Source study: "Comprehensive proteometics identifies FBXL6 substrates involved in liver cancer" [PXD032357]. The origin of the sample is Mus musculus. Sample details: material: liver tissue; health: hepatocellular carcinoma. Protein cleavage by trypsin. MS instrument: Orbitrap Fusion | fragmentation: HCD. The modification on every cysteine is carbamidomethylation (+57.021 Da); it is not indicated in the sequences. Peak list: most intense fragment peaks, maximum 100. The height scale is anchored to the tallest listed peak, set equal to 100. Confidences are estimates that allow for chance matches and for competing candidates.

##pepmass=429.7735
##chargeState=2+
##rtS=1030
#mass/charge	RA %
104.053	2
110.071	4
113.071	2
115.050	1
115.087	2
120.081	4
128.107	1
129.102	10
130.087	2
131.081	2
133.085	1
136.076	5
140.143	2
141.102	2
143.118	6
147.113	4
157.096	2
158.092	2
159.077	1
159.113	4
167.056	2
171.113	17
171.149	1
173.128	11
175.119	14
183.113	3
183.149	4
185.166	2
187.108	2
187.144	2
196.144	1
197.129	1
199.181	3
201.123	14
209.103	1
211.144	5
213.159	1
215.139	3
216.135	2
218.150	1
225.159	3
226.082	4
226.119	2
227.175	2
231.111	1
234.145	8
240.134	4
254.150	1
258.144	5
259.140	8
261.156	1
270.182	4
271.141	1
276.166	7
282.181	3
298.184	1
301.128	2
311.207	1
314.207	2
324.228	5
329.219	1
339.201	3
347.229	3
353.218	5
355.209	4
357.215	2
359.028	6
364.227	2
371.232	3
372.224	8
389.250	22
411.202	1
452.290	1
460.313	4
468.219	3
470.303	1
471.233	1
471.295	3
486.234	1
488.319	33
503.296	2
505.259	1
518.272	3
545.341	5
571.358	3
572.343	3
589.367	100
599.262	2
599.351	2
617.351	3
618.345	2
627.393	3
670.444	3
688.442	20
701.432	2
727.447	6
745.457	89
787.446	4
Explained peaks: y(1) at 175.12; y(2) at 276.17; y(3) at 389.25; y(4) at 488.32; y(5) at 589.37; y(7) at 745.46; b(2) at 171.11; b(3) at 270.18; b(4) at 371.23; y(1)-NH3 at 158.09; y(2)-NH3 at 259.14; y(3)-NH3 at 372.22; y(4)-NH3 at 471.30; y(5)-H2O at 571.36; y(5)-NH3 at 572.34; y(7)-H2O at 727.45; y(7)-H2O++ at 364.23; b(4)-H2O at 353.22; b(5)-H2O at 452.29; a(2) at 143.12; internal GV-CO at 129.10; internal GV at 157.10; internal VT-CO at 173.13; internal VT-H2O at 183.11; internal VL-CO at 185.17; internal LT-CO at 187.14; internal LT-H2O at 197.13; internal VT at 201.12; internal VL at 213.16; internal LT at 215.14; internal GVT-H2O at 240.13; internal GVT at 258.14; internal TVL at 314.21; internal GVTV at 357.22
Peptide candidates:
  LGVTVLTR	confident, 99%
Precursor error: -1.2 ppm | Explained intensity: 69% | From protein: Carbonyl reductase [NADPH] 3 (Cbr3, Q8K354) | Neutral mass: 857.532 Da | Stretches of unproven order: none